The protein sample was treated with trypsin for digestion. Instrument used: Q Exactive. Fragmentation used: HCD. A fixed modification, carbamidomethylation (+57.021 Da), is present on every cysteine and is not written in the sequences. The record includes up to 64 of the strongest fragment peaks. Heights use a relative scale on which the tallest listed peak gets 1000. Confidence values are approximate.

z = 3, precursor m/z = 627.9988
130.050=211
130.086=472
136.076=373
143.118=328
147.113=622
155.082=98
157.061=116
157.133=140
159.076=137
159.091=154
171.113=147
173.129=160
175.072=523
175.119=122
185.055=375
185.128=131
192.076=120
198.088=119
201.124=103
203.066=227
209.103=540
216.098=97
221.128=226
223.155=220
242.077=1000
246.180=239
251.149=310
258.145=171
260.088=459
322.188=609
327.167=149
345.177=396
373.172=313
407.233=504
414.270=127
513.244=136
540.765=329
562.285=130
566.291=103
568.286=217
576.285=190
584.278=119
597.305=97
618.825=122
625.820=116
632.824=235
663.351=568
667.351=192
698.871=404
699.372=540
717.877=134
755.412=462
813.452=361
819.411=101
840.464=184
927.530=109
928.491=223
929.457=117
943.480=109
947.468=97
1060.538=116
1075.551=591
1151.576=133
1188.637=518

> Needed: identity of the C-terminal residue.
Lysine, i.e. K.

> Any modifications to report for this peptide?
No modification to report.

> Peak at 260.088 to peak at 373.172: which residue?
Gap of 113.084 observed, consistent with residue mass 113.084 for leucine or isoleucine (L/I).

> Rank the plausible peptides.
DSGIIAHLFDERNPAVK - 99%

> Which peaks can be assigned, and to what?
130.09	y1-17
143.12	internal GI-28
147.11	y1
157.13	internal IA-28
171.11	internal GI
175.07	a2
185.06	b2-18
185.13	internal IA
203.07	b2
209.10	internal AH
223.16	internal HL-28
242.08	b3-18
246.18	y2
251.15	internal HL
258.15	internal SGI
260.09	b3
322.19	internal IAH
345.18	a4
373.17	b4
407.23	y7^2+
414.27	y4
513.24	internal HLFD
663.35	y11^2+
698.87	y12^2+
699.37	y12^2+ 13C
755.41	y13^2+
813.45	y7
840.46	y15^2+
928.49	y8
1075.55	y9
1188.64	y10

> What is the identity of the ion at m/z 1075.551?
The ion y9 gives the peak at m/z 1075.551; it corresponds to the last 9 residues (FDERNPAVK), charge 1+.